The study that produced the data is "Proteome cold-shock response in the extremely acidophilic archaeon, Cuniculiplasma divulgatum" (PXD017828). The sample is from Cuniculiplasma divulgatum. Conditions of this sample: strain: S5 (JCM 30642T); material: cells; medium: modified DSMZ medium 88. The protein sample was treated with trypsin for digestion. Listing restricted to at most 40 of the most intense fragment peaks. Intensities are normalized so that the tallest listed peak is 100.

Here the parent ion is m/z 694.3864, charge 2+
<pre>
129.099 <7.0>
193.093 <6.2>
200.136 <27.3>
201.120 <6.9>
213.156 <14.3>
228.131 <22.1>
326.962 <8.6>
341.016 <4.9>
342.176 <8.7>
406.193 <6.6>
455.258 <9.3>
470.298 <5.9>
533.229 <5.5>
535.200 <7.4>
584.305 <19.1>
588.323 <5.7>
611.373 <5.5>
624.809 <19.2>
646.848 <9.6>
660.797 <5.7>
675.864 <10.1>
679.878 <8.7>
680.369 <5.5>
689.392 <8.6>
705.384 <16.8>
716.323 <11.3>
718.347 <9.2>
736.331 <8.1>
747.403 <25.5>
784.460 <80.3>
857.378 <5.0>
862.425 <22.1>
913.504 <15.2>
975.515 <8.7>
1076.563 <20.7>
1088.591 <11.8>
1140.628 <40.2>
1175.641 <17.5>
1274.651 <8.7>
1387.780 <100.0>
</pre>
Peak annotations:
213.156  b2+
588.323  y11++
747.403  y7+
862.425  y8+
975.515  y9+
1076.563  y10+
1175.641  y11+
1387.780  prec+
First choice: VIVTIDPSSISTR
Posterior probability: 90%
Molecular formula: C60H106N16O21
Theoretical neutral mass: 1386.7718 Da
Mass error: -9.8 ppm
Intensity explained: 34%
Cleavages seen: 5 of 12
Species: Cuniculiplasma divulgatum
Neutral mass: 1386.758 Da
Order not shown by the fragments: V1-I2, P7-R13